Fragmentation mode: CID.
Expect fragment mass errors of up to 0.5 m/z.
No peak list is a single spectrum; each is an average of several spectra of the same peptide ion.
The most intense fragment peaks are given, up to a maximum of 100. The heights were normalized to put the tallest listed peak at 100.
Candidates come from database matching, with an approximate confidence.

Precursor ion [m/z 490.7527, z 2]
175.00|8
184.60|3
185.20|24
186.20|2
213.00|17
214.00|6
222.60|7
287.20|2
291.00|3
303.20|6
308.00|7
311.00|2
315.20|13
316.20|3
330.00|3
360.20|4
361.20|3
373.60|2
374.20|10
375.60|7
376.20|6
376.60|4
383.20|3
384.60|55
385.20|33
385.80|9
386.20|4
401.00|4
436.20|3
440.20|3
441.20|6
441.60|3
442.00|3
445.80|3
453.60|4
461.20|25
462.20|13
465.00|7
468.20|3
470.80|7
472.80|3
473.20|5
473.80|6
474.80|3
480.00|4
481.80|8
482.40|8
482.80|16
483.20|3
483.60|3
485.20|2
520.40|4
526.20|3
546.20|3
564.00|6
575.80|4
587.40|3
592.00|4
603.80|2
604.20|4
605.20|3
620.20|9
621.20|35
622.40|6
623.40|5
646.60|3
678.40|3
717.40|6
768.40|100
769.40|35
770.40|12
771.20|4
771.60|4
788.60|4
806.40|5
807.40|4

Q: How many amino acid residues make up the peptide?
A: Residues: 8.

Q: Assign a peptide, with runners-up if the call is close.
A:
1) VLFC[+57.0215]SAQR, probability 0.99

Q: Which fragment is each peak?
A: {"y1": 175.00, "a2": 185.20, "b2": 213.00, "y2": 303.20, "b3": 360.20, "y3": 374.20, "y6(2+)": 384.60, "y4": 461.20, "precursor-H2O(2+)": 481.80, "y5": 621.20, "b6": 678.40, "y6": 768.40, "y6 isotope": 769.40, "b7": 806.40}

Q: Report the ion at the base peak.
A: The ion y6 gives the peak at m/z 768.40; it corresponds to the last 6 residues (FCSAQR), charge 1+.

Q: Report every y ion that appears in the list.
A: y1, y2, y3, y4, y5 and y6.